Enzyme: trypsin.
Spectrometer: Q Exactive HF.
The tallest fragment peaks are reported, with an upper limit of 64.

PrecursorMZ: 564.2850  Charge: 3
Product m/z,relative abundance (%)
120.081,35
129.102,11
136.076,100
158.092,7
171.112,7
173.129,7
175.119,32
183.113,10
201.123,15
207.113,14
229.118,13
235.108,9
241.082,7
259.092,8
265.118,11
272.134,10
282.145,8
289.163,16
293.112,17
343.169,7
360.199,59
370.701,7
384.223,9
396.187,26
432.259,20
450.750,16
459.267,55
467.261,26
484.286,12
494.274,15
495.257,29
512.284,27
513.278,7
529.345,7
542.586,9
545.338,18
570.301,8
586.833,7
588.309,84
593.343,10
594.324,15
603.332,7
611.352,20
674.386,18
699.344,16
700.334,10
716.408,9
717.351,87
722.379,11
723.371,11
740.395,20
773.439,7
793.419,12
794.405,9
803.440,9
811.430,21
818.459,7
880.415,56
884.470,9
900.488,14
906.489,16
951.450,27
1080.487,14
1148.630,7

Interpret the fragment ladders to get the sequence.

With a charge of 3+, the precursor at m/z 564.2850 amounts to 1689.833 Da as a neutral molecule.

y series, read from the C-terminus, starting from water plus a proton (19.018):
y1 175.119: +156.101 = R
y2 289.163: +114.044 = N
y3 360.199: +71.036 = A
y4 459.267: +99.068 = V
y5 588.309: +129.042 = E
y6 717.351: +129.042 = E
y7 880.415: +163.064 = Y
y8 951.450: +71.035 = A
y9 1080.487: +129.037 = E
Remaining mass between the last y ion and MH+: 610.35 = a gap of unknown composition

b ions read from the N-terminal end; the starting point is a proton (1.007):
b(n) 512.284: +511.277 = a gap of unknown composition
b(n) 611.352: +99.068 = V
b(n) 740.395: +129.043 = E
b(n) 811.430: +71.035 = A

That gives [gap 511.277]VEAYEEVANR; these steps do not settle the rest.

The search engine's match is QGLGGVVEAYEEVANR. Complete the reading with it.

511.277 Da is QGLGGV, whose residues add up to 511.275.
Its calculated mass is 1689.832 Da, and the precursor gives 1689.833.

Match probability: 0.99
Assigned peaks:
136.076 → imm(Y)
158.092 → a2
171.112 → GL internal
175.119 → y1
201.123 → VE-CO internal
207.113 → AY-CO internal
229.118 → VE internal
235.108 → AY internal
241.082 → EE-H2O internal
259.092 → EE internal
265.118 → YE-CO internal
272.134 → y2-NH3
282.145 → b3-NH3
289.163 → y2
293.112 → YE internal
343.169 → y3-NH3
360.199 → y3
396.187 → b5-NH3
459.267 → y4
484.286 → a6
494.274 → b6-H2O
495.257 → b6-NH3
512.284 → b6
570.301 → y5-H2O
588.309 → y5
593.343 → b7-H2O
594.324 → b7-NH3
611.352 → b7
699.344 → y6-H2O
717.351 → y6
722.379 → b8-H2O
723.371 → b8-NH3
740.395 → b8
793.419 → b9-H2O
794.405 → b9-NH3
811.430 → b9
880.415 → y7
951.450 → y8
1080.487 → y9